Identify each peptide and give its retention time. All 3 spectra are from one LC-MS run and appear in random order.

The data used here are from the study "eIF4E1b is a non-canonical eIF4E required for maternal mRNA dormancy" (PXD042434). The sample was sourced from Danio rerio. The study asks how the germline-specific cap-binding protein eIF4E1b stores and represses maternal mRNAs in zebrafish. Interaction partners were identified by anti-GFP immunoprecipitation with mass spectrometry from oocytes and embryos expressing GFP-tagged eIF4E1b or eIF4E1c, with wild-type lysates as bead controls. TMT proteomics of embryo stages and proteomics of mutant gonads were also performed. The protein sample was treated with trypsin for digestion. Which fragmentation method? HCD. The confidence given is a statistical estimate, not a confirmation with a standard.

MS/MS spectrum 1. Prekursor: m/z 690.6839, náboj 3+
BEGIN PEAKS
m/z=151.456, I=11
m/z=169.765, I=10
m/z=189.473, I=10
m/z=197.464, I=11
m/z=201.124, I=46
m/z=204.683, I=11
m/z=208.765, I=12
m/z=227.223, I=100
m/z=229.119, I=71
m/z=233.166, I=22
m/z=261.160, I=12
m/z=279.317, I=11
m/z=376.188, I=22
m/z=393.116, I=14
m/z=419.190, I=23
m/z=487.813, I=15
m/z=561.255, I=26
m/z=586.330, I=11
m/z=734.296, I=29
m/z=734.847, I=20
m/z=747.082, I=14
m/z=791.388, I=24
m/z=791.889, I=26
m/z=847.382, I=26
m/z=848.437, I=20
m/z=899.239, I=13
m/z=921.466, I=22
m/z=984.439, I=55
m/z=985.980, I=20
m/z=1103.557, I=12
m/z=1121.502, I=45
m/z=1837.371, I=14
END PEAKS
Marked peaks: y3 +EDR 419.190 | y6 +AED 734.296 | y7 +I 847.382 | y8 +H 984.439 | y9 +H 1121.502 | y9++ 561.255 | y12++ +SFI 734.847 | y13++ +L 791.388 | y15++ +FI 921.466 | y16++ +E 985.980 | b2 +VE 229.119 | b3 +F 376.188 | a2 201.124 | int. FI-CO 233.166 | int. FI 261.160 | y13++ isotope 791.889
Ranking:
1. VEFILSFIHHIAEDEDR, 99%
tR = 108.7 min

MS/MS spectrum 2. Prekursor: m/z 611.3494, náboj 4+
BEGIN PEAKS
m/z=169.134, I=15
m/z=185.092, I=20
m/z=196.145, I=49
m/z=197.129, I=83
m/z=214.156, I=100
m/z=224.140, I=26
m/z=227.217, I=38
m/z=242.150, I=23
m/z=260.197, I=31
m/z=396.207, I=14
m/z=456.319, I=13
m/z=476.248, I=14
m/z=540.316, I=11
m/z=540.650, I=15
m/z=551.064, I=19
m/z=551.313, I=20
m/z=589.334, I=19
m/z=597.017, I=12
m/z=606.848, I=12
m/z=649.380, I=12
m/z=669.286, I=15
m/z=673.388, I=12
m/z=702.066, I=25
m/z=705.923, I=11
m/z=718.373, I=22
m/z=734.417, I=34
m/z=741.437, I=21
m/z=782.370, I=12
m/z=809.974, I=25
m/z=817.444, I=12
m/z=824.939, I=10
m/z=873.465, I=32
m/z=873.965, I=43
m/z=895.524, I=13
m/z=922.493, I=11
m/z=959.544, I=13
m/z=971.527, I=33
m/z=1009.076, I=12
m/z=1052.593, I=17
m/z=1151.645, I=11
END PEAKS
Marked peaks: y2 +IK 260.197 | y4 +PV 456.319 | y12++ 649.380 | y13++ +I 705.923 | y14++ +A 741.437 | y15++ +H 809.974 | y15+++ 540.316 | y17+++ +GL 597.017 | y18++ +E 959.544 | y19++ +V 1009.076 | y20++ +S 1052.593 | y20+++ 702.066 | y21+++ +P 734.417 | y21++++ 551.064 | b2 +QL 242.150 | b2-H2O 224.140 | a2 214.156 | precursor-H2O++++ 606.848 | int. VP-CO 169.134 | int. PS 185.092 | int. VP 197.129 | y15+++ isotope 540.650 | y21++++ isotope 551.313
Ranking:
1. QLPSVEGLHAIVVTDRDGVPVIK, 99%
tR = 87.2 min

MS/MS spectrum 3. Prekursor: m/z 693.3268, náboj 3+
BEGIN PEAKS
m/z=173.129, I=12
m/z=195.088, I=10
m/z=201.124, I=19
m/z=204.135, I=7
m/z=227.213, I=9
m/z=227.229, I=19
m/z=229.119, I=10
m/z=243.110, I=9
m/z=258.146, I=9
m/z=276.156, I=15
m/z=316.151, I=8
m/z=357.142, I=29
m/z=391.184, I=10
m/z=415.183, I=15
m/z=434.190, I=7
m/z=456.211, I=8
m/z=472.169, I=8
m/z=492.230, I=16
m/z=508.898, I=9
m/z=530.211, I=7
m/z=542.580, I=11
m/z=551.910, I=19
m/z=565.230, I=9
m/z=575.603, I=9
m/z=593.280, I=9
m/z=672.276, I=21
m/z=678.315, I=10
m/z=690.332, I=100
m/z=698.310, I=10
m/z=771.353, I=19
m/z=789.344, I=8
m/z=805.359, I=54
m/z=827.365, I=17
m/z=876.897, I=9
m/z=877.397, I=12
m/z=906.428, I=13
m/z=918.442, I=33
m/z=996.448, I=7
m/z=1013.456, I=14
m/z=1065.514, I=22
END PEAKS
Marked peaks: y2 +EK 276.156 | y3 +D 391.184 | y4 +T 492.230 | y5 +T 593.280 | y6 +P 690.332 | y7 +D 805.359 | y8 +I 918.442 | y9 +F 1065.514 | b2 +IS 201.124 | b3 +D 316.151 | b8 771.353 | b10 +NQ 1013.456 | y2-H2O 258.146 | a2 173.129 | int. ID 229.119 | int. NQ 243.110 | int. DPSG 357.142 | int. DPTT 415.183 | int. PSGDV 456.211
Ranking:
1. ISDPSGDVNQFIDPTTDEK, 99%
tR = 80.7 min